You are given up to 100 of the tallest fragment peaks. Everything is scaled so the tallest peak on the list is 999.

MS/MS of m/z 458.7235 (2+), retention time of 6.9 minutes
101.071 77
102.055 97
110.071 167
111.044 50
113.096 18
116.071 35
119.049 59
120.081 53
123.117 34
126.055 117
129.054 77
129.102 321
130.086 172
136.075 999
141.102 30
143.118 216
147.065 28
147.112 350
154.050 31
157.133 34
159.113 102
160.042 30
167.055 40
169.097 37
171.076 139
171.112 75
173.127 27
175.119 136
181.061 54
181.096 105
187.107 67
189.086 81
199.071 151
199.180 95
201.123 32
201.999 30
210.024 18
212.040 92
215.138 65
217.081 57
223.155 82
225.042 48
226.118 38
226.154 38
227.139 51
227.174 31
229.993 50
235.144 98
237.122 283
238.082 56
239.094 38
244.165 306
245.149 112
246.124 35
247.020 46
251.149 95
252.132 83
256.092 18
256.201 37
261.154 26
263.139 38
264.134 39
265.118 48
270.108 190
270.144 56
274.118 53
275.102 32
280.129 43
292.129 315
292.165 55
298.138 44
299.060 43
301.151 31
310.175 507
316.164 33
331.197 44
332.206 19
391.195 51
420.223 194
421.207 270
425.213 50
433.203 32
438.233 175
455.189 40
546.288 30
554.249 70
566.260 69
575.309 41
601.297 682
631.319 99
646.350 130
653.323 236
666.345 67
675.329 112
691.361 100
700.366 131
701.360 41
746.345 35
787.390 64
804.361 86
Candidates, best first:
* ESVYQYK, near certain
Modifications: none
Chemical formula: C42H61N9O14
Mass error: -1.5 ppm
Share of listed intensity explained: 44%
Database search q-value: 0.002
Order taken from the database: none
Annotated peaks:
147.112: y1
310.175: y2
438.233: y3
601.297: y4
301.151: y4^2+
700.366: y5
787.390: y6
217.081: b2
129.102: y1-18
130.086: y1-17
292.165: y2-18
420.223: y3-18
421.207: y3-17
199.071: b2-18
298.138: b3-18
102.055: a1
189.086: a2
391.195: VYQ internal
455.189: YQY internal
101.071: imm(Q)
136.075: imm(Y)

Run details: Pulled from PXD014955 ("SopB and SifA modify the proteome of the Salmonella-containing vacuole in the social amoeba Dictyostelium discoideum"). Species in the dataset: Dictyostelium discoideum and Salmonella enterica subsp. enterica serovar Typhimurium str. 14028S. The sample: fraction: gel slice 1. Proteins were digested with trypsin. Recorded with HCD fragmentation (instrument: Q Exactive).